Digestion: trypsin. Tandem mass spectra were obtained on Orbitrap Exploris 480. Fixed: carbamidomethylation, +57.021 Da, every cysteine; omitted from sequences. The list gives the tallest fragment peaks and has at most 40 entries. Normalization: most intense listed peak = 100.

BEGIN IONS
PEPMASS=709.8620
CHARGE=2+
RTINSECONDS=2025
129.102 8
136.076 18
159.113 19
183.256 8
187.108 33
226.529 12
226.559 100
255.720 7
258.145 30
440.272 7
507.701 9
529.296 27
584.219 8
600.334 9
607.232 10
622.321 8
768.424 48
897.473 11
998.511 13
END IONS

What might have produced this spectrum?
1. SVAYTEPAAPVGEK (firm, 99%)

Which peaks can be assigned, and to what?
y1-H2O (129.102); Imm-Y (136.076); a2 (159.113); b2 (187.108); b3 (258.145); y5 (529.296); y6 (600.334); y8 (768.424); y9 (897.473); y10 (998.511)

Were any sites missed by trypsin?
It has none.

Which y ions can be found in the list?
y5, y6, y8, y9 and y10.